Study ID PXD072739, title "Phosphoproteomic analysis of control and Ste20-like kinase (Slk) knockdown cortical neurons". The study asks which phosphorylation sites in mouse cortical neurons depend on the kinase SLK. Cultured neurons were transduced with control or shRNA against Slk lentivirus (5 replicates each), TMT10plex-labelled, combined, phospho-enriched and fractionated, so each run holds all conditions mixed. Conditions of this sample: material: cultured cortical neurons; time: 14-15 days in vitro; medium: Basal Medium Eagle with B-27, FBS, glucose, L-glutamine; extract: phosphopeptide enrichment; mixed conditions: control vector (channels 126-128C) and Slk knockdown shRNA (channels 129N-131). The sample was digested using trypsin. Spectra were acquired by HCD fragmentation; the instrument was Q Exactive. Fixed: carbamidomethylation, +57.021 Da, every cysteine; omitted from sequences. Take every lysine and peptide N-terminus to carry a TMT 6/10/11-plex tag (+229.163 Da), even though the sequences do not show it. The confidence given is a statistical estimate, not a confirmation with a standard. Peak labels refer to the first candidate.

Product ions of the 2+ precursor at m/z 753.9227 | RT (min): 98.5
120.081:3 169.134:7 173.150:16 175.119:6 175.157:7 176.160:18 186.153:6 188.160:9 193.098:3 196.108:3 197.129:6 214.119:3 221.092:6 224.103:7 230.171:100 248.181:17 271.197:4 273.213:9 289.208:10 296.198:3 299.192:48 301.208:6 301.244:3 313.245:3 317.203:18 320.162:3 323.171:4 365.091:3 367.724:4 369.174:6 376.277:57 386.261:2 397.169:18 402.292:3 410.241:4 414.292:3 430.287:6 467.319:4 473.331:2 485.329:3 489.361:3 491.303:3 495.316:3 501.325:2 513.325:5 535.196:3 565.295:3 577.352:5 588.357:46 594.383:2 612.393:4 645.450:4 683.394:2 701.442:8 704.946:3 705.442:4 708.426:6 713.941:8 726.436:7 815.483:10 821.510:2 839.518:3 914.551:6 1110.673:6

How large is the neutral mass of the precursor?
It comes to 1505.831 Da, via (m/z − 1.00728) × 2.

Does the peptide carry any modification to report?
Yes, it is modified: phosphorylation on S1.

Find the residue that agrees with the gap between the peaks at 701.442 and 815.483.
gap=114.041; residue=asparagine (N); residue mass=114.043

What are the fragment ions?
| m/z | ion |
|---|---|
| 376.277 | y1 |
| 491.303 | y2 |
| 588.357 | y3 |
| 701.442 | y4 |
| 815.483 | y5 |
| 914.551 | y6 |
| 1110.673 | y8 |
| 397.169 | b1 |
| 495.316 | b3-H3PO4 |
| 594.383 | b4-H3PO4 |
| 708.426 | b5-H3PO4 |
| 821.510 | b6-H3PO4 |
| 369.174 | a1 |
| 565.295 | a3 |
| 296.198 | int. PVV |
| 410.241 | int. PVVN |
| 230.171 | tag ion |

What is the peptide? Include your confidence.
- S[+79.9663]PVVNLPDK: confident, 99%